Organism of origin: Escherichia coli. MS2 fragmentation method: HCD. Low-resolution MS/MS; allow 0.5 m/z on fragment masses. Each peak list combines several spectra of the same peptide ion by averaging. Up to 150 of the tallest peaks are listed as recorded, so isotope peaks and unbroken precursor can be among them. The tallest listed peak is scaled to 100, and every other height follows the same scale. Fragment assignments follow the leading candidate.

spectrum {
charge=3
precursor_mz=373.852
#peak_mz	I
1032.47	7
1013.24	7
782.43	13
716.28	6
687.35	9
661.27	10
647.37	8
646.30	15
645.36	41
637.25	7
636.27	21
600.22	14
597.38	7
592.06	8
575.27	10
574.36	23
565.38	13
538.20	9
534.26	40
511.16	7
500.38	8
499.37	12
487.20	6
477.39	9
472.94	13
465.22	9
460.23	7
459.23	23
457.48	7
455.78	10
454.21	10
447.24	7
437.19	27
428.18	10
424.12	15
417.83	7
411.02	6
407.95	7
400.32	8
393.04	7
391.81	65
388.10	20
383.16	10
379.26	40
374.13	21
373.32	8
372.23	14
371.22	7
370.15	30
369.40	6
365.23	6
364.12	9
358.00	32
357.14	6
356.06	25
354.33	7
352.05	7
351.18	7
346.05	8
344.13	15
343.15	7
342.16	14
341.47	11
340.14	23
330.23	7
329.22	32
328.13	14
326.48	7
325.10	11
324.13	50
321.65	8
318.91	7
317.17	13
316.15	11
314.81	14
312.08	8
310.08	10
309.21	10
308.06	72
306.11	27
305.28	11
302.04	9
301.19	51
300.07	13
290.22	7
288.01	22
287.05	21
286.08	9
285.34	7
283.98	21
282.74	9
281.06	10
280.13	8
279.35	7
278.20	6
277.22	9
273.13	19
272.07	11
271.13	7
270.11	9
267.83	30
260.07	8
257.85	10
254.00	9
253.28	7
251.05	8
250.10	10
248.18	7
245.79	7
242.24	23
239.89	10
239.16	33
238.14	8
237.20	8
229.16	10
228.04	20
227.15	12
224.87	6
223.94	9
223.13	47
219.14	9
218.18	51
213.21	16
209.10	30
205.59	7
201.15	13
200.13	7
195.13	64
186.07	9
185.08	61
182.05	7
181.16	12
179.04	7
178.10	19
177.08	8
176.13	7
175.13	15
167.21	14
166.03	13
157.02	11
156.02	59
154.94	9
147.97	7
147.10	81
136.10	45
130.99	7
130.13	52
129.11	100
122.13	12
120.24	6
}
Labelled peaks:
y1 147.10
y2 218.18
y3 346.05
y4 459.23
y5 574.36
y5²⁺ 288.01
y6 645.36
y7 782.43
y7²⁺ 391.81
y9 1032.47
b2 175.13
b6 661.27
b9²⁺ 487.20
y1-H2O 129.11
y2-H2O 200.13
immonium Y 136.10
y4 isotope 460.23
y5 isotope 575.27
y6 isotope 646.30
Leading candidate: SSYHADLQAK
Est. probability: 99%
Close rivals: -
Explained intensity: 22%; Residues whose order the peaks leave open: none